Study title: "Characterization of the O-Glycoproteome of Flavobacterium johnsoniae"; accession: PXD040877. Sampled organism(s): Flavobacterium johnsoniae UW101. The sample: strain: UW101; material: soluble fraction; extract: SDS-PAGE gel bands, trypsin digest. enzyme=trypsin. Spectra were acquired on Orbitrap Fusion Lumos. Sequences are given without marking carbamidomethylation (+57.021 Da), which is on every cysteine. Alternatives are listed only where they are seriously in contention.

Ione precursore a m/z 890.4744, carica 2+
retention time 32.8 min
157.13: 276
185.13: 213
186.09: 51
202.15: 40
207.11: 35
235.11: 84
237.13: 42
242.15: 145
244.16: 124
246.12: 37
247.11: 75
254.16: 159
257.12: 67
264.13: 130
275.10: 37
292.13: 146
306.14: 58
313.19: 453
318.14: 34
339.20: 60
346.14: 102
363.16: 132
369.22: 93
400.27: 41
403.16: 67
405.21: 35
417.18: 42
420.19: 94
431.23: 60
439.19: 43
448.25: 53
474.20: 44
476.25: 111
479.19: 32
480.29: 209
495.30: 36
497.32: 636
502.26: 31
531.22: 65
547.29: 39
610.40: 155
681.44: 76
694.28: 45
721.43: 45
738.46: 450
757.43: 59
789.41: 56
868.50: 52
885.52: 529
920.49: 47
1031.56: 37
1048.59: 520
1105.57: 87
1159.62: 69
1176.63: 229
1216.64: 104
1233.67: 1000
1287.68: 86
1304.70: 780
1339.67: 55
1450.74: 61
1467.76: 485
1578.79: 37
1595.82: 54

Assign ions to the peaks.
{"y2": 244.16, "y3": 400.27, "y4": 497.32, "y5": 610.40, "y6": 681.44, "y7": 738.46, "y8": 885.52, "y9": 1048.59, "y10": 1176.63, "y11": 1233.67, "y12": 1304.70, "y13": 1467.76, "y14": 1595.82, "b2": 185.13, "b3": 313.19, "b4": 476.25, "b5": 547.29, "y4-NH3": 480.29, "y7-NH3": 721.43, "y8-NH3": 868.50, "y9-NH3": 1031.56, "y10-NH3": 1159.62, "y11-NH3": 1216.64, "y12-NH3": 1287.68, "y13-NH3": 1450.74, "y14-NH3": 1578.79, "a2": 157.13, "a4": 448.25, "GQ internal": 186.09, "YA-CO internal": 207.11, "YA internal": 235.11, "LQ internal": 242.15, "PR internal": 254.16, "AGQ internal": 257.12, "QY-CO internal": 264.13, "QY internal": 292.13, "GAIP internal": 339.20, "QYA internal": 363.16, "LQY internal": 405.21, "QYAG internal": 420.19, "QYF internal": 439.19}

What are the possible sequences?
1) ALQYAGQYFGAIPRPK (confidence 0.99)

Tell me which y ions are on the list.
y2, y3, y4, y5, y6, y7, y8, y9, y10, y11, y12, y13 and y14.

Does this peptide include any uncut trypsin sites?
No, none.